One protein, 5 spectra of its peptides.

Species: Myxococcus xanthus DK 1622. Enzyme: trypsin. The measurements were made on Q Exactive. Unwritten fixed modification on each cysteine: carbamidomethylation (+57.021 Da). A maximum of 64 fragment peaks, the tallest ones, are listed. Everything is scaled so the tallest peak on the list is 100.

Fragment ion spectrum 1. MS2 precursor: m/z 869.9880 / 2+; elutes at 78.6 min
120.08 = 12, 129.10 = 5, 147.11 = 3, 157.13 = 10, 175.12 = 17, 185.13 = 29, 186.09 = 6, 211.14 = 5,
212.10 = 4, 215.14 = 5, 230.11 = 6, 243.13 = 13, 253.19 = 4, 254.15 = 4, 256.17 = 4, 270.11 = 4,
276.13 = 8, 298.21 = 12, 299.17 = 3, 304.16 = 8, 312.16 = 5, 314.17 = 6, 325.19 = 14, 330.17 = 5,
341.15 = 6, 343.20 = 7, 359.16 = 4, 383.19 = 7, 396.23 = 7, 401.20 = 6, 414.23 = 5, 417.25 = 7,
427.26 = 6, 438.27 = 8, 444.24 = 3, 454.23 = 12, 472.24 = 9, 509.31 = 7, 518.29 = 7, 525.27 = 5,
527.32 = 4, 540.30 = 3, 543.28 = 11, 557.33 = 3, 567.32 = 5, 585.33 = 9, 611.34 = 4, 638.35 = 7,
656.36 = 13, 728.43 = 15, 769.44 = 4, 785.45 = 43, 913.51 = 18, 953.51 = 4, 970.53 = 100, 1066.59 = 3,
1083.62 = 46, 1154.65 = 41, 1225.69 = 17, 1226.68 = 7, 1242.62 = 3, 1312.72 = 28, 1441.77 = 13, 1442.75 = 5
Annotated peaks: 157.13 = a2+; 175.12 = y1+; 185.13 = b2+; 186.09 = internal-GQ; 211.14 = internal-PL; 212.10 = internal-SAA-H2O; 215.14 = internal-LT; 230.11 = internal-SAA; 243.13 = internal-LE; 256.17 = internal-AAL; 298.21 = b3+; 299.17 = internal-LGQ; 304.16 = y2+; 312.16 = internal-LES-H2O; 314.17 = internal-ALE; 330.17 = internal-LES; 343.20 = internal-SAAL; 359.16 = internal-ESAA; 396.23 = internal-QGPL; 401.20 = internal-ALES; 417.25 = y3+; 518.29 = y4+; 557.33 = a6+; 567.32 = b6-H2O+; 585.33 = b6+; 638.35 = b7-H2O+; 656.36 = b7+; 728.43 = y6+; 769.44 = b8+; 785.45 = y7+; 913.51 = y8+; 953.51 = y9-NH3+; 970.53 = y9+; 1066.59 = y10-NH3+; 1083.62 = y10+; 1154.65 = y11+; 1225.69 = y12+; 1312.72 = y13+; 1441.77 = y14+
Proposed peptide: LALESAALGQGPLTLER (99%)

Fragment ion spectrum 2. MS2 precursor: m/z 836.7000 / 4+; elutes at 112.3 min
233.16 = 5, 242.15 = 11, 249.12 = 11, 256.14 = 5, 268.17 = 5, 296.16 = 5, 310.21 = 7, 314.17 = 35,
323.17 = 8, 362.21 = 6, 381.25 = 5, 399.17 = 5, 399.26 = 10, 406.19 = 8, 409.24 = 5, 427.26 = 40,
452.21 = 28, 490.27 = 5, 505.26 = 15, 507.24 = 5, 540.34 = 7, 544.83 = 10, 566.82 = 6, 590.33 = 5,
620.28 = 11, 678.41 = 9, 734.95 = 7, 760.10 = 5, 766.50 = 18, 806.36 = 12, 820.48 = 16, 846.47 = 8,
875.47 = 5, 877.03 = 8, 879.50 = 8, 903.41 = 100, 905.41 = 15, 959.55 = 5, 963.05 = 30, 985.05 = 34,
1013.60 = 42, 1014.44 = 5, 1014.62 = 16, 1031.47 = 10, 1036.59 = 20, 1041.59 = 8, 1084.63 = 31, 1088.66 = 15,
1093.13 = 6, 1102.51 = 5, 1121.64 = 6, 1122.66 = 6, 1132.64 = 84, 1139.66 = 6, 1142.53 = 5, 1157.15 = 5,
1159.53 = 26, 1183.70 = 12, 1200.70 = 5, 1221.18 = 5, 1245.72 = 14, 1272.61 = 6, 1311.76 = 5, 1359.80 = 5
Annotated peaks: 242.15 = internal-LGA; 268.17 = internal-LPG; 323.17 = internal-PGPA; 381.25 = internal-PGIL; 399.17 = internal-PWD; 406.19 = y3+; 452.21 = y7++; 505.26 = y4+; 507.24 = y8-H2O++; 544.83 = b11++; 620.28 = y5+; 678.41 = b14++; 734.95 = b15++; 766.50 = b7+; 806.36 = y6+; 820.48 = b17++; 877.03 = b18++; 903.41 = y7+; 963.05 = b20++; 1014.44 = y8-NH3+; 1031.47 = y8+; 1036.59 = b21++; 1088.66 = b11+; 1093.13 = b22++; 1102.51 = y9+; 1121.64 = b23++; 1157.15 = b24++; 1159.53 = y10+; 1221.18 = b25++; 1272.61 = y11+
Proposed peptide: RKPLASLPGPAPGILGNIGDFLGAQPWDVCAR (99%)

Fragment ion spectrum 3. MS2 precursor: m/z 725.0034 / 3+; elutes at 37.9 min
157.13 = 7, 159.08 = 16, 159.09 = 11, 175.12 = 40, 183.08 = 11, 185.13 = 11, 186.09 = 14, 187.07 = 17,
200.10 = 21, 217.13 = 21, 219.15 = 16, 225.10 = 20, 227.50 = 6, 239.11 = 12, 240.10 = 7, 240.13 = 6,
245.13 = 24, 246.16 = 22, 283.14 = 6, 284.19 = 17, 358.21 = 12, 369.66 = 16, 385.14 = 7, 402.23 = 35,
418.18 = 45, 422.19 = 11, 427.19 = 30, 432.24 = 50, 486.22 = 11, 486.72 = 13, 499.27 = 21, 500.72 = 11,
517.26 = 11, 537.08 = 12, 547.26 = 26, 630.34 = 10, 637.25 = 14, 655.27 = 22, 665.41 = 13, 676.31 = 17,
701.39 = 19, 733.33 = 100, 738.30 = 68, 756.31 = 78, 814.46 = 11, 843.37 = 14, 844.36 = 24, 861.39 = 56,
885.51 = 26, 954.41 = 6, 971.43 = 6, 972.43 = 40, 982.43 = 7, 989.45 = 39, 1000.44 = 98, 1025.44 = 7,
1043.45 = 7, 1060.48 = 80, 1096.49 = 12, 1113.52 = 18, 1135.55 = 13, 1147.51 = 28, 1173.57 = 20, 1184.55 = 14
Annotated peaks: 157.13 = internal-IA-CO; 159.08 = internal-GE-CO; 159.09 = immonium W; 175.12 = y1+; 185.13 = internal-IA; 186.09 = internal-QG; 187.07 = internal-GE; 200.10 = internal-AQ; 217.13 = internal-PF-CO; 225.10 = b2+; 245.13 = internal-PF; 246.16 = y2+; 358.21 = internal-PFI; 369.66 = b7-H2O++; 418.18 = b8-H2O++; 422.19 = y7-H2O++; 427.19 = b8++; 432.24 = y3+; 486.22 = y8-H2O++; 486.72 = y8-H2O++ isotope; 500.72 = b9++; 547.26 = y4+; 655.27 = b6+; 676.31 = y5+; 733.33 = y6+; 738.30 = b7-H2O+; 756.31 = b7+; 843.37 = y7-H2O+; 844.36 = y7-NH3+; 861.39 = y7+; 971.43 = y8-H2O+; 972.43 = y8-NH3+; 982.43 = b9-H2O+; 989.45 = y8+; 1000.44 = b9+; 1043.45 = y9-NH3+; 1060.48 = y9+; 1113.52 = b10+; 1173.57 = y10+; 1184.55 = b11+
Proposed peptide: HSVTDDTPFIAQQGEDWAR (99%)

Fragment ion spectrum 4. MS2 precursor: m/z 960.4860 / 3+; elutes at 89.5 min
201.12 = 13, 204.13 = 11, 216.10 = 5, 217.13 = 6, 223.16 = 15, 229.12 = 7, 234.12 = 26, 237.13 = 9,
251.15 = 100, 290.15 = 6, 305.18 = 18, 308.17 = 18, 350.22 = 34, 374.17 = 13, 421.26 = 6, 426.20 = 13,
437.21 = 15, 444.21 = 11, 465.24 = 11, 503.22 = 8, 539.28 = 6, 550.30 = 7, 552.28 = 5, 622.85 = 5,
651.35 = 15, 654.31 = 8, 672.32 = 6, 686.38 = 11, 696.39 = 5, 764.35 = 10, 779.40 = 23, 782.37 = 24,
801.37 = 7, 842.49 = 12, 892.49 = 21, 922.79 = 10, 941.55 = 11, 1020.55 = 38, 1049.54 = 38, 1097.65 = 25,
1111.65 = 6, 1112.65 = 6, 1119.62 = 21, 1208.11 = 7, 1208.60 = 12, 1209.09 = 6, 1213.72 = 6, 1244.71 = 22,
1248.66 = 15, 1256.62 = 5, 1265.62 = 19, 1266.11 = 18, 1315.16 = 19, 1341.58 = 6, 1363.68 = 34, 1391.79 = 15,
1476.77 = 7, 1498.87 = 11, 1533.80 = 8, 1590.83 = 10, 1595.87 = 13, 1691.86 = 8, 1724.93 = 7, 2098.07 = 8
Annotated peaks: 201.12 = internal-VT; 204.13 = y2+; 223.16 = a2+; 237.13 = internal-HV; 251.15 = b2+; 305.18 = y3+; 350.22 = b3+; 374.17 = internal-EPF; 465.24 = b4+; 503.22 = internal-EPFE; 552.28 = b5+; 622.85 = y12++; 686.38 = y7+; 696.39 = y13++; 764.35 = b7-H2O+; 782.37 = b7+; 842.49 = y8+; 922.79 = y25+++; 941.55 = y9+; 1049.54 = y19++; 1097.65 = y11+; 1208.11 = y22++; 1208.60 = y22++ isotope; 1244.71 = y12+; 1256.62 = y23-H2O++; 1265.62 = y23++; 1315.16 = y24++; 1341.58 = b12+; 1391.79 = y13+; 1595.87 = y15+; 1724.93 = y16+; 2098.07 = y19+
Proposed peptide: IHVDSTEPFEEGFFFGVVRPQGVTGK (99%)
Probable second peptide in the scan: EVTGGLDEVQIQTLFDR [z=2] - 229.12 = b2+; 290.15 = y2+; 437.21 = y3+; 444.21 = b5+; 550.30 = y4+; 651.35 = y5+; 672.32 = b7+; 779.40 = y6+; 801.37 = b8+; 892.49 = y7+; 1020.55 = y8+; 1119.62 = y9+; 1248.66 = y10+; 1363.68 = y11+; 1476.77 = y12+; 1533.80 = y13+; 1691.86 = y15+

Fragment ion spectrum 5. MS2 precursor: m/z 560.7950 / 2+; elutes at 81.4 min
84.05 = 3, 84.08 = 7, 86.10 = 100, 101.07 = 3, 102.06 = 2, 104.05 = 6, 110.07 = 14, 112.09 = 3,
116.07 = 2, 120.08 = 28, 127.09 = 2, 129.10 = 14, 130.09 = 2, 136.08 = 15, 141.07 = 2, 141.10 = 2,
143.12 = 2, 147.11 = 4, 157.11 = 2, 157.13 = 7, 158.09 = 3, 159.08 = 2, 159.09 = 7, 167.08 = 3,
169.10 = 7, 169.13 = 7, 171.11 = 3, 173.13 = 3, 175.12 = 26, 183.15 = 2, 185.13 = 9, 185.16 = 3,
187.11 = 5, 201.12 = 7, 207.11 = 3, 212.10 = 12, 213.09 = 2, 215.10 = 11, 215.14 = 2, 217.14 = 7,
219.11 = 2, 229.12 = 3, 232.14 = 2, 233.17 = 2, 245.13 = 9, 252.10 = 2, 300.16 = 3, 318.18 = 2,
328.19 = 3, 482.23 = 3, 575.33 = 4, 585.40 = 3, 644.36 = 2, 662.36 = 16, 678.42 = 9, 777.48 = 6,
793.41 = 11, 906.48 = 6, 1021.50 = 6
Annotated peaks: 86.10 = immonium L/I; 104.05 = immonium M; 112.09 = immonium R-NH3; 157.11 = y1-H2O+; 158.09 = y1-NH3+; 159.09 = immonium W; 175.12 = y1+; 187.11 = a2+; 201.12 = internal-DL-CO; 215.10 = b2+; 215.14 = internal-TL; 217.14 = internal-LM-CO; 229.12 = internal-DL; 245.13 = internal-LM; 328.19 = b3+; 575.33 = y4+; 662.36 = y5+; 793.41 = y6+; 906.48 = y7+; 1021.50 = y8+
Proposed peptide: VDLMSWTLR (99%)

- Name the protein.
  Cytochrome P450 family protein (MXAN_1743, Q1DBI0).

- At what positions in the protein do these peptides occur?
  RKPLASLPGPAPGILGNIGDFLGAQPWDVCAR (18-49), HSVTDDTPFIAQQGEDWAR (98-116), VDLMSWTLR (240-248), LALESAALGQGPLTLER (294-310), IHVDSTEPFEEGFFFGVVRPQGVTGK (429-454).

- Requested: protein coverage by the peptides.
  22%, that is 103 of 478 residues.